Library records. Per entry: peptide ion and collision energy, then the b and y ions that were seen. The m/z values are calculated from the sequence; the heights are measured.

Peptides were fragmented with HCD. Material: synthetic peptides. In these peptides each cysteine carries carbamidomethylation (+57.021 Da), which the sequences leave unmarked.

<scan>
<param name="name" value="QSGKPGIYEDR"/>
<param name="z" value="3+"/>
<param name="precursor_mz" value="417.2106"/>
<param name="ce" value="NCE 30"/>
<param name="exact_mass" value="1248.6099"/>
<mz>175.119 273.119 290.146 291.630 419.188 425.209 480.743 489.256 517.767 538.256 555.289 561.283 582.252 695.336 752.357 849.410</mz>
<int>31 6 33 11 57 22 1 3 3 48 1 4 100 10 20 40</int>
<ann>"y1+" "b3+" "y2+" "y4++" "y3+" "y7++" "b9++" "y8++" "y9++" "b10++" "b6+" "y10++" "y4+" "y5+" "y6+" "y7+"</ann>
</scan>

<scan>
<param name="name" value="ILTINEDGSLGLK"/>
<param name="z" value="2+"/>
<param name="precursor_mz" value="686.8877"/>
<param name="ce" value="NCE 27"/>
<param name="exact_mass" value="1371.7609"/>
<mz>147.113 227.175 260.197 317.218 328.223 345.195 430.302 441.307 466.738 517.334 523.280 555.350 573.804 574.356 630.346 684.393 689.383 799.420 818.425 932.468 1045.552 1113.579 1146.600 1259.684</mz>
<int>7 79 3 11 48 1 4 3 5 3 6 2 18 14 11 2 26 1 24 100 35 1 91 6</int>
<ann>"y1+" "b2+" "y2+" "y3+" "b3+" "y7++" "y4+" "b4+" "y9++" "y5+" "y10++" "b5+" "y11++" "y6+" "y12++" "b6+" "y7+" "b7+" "y8+" "y9+" "y10+" "b11+" "y11+" "y12+"</ann>
</scan>

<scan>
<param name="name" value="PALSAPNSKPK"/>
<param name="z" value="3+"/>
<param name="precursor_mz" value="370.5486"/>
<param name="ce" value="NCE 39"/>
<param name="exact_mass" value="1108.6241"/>
<mz>147.113 169.097 244.166 282.181 335.698 369.213 371.216 372.261 440.250 459.293 573.336 670.388 828.457</mz>
<int>23 84 100 33 12 21 3 9 12 20 20 16 4</int>
<ann>"y1+" "b2+" "y2+" "b3+" "y6++" "b4+" "y7++" "y3+" "b5+" "y4+" "y5+" "y6+" "y8+"</ann>
</scan>

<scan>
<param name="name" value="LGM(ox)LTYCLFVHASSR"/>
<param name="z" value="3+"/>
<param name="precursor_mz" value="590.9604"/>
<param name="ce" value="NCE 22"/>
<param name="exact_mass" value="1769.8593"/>
<mz>171.113 279.143 318.148 349.183 402.212 420.220 431.232 532.280 538.769 557.279 620.301 656.347 670.824 676.331 727.366 755.365 800.884 829.395</mz>
<int>10 4 38 3 5 2 10 4 19 12 56 4 100 4 96 9 19 59</int>
<ann>"b2+" "y5++" "b3+" "y3+" "y7++" "y4+" "b4+" "b5+" "y9++" "y5+" "y10++" "y6+" "y11++" "b11++" "y12++" "b13++" "y13++" "y14++"</ann>
</scan>

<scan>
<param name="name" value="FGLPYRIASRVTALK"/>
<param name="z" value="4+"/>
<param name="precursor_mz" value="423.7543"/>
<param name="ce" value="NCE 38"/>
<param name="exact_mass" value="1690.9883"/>
<mz>147.113 205.097 260.197 318.181 331.234 372.240 426.594 458.945 496.640 515.647 630.864 639.388 681.388 687.914 774.483 845.520 958.604</mz>
<int>82 33 18 3 4 4 4 30 4 4 10 8 4 100 6 4 9</int>
<ann>"y1+" "b2+" "y2+" "b3+" "y3+" "y10+++" "y11+++" "y12+++" "y13+++" "y14+++" "b11++" "y11++" "b12++" "y12++" "y7+" "y8+" "y9+"</ann>
</scan>